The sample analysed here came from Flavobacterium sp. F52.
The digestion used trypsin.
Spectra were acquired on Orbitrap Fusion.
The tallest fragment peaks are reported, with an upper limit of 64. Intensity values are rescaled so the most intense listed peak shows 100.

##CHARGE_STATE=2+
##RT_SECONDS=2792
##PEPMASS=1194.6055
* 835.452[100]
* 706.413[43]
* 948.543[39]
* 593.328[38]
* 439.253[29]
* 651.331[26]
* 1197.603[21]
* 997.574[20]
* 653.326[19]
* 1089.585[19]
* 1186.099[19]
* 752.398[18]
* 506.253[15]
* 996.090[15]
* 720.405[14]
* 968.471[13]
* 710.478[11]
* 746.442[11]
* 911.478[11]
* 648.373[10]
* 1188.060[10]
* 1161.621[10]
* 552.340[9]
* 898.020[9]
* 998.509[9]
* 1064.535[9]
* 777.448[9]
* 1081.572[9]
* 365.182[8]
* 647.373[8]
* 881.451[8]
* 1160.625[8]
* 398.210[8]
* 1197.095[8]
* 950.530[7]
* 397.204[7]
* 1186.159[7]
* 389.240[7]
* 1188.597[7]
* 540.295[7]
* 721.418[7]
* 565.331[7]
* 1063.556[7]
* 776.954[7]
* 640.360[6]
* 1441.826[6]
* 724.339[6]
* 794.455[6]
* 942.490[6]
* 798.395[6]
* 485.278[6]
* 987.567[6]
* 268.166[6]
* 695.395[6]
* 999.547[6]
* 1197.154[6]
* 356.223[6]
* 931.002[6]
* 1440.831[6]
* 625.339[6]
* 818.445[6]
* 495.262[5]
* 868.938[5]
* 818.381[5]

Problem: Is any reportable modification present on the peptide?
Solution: Reportable modification: yes; oxidation on M11.

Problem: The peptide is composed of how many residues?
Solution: Number of residues: 21.

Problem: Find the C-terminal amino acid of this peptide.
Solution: Residue: lysine (K).

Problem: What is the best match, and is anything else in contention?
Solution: TGAYIFVESIM[+15.9949]APELVDEFLK
Probability: 99%
Other possibilities: n/a

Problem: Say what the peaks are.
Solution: 439.253 PELV internal, 495.262 AYIF internal, 506.253 b5, 625.339 a6, 651.331 y5, 653.326 b6, 752.398 b7, 881.451 b8, 968.471 b9, 998.509 y17 2+, 1063.556 b10-H2O, 1081.572 b10, 1089.585 y9, 1160.625 y10, 1161.621 y10 isotope, 1186.099 parent-NH3 2+